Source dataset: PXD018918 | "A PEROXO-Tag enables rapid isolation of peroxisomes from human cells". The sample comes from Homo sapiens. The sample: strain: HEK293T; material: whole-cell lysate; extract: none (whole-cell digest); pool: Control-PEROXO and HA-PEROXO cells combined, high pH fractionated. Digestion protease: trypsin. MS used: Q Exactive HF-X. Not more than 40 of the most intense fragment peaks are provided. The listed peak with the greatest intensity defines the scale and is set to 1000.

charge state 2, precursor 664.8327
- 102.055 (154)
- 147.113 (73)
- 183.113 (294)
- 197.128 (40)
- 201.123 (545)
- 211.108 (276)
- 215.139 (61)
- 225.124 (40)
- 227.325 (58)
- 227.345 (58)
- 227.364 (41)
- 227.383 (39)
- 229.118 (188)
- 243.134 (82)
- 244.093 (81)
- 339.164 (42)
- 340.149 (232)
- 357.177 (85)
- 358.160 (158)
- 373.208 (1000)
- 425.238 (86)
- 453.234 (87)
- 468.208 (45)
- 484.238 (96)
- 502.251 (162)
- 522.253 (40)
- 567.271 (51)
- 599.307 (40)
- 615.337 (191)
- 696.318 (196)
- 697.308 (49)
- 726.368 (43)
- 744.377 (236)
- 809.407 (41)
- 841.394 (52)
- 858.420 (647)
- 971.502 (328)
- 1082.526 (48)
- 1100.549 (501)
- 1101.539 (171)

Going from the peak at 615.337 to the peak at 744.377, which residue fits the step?
A residue mass of 129.043, that of glutamate (E), matches the observed gap of 129.040.

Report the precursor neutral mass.
In daltons, 1327.651, from (m/z − 1.00728) × 2.

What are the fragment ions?
373.208 is y3, 858.420 is y7, 201.123 is a2, 1100.549 is y9, 971.502 is y8, 211.108 is b2-H2O, 744.377 is y6, 340.149 is b3-H2O, 696.318 is b6-H2O, 615.337 is y5, 229.118 is b2, 502.251 is y4, 358.160 is b3, 102.055 is a1, 484.238 is y4-H2O, 453.234 is b4-H2O, 357.177 is ELN internal, 243.134 is EL internal, 244.093 is NE internal, 147.113 is y1, 215.139 is EL-CO internal, 841.394 is y7-NH3, 567.271 is b5-H2O, 697.308 is b6-NH3, 1082.526 is y9-H2O, 726.368 is y6-H2O, 339.164 is ELN-H2O internal, 809.407 is b7-H2O, 225.124 is EL-H2O internal

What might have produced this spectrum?
EVELNELEPEK
Conf.: confident
Alternatives: nothing close

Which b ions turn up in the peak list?
b2 and b3.

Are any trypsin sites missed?
None present.

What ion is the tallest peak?
The annotation at m/z 373.208 is y3, which stands for the last 3 residues (PEK), charge 1+.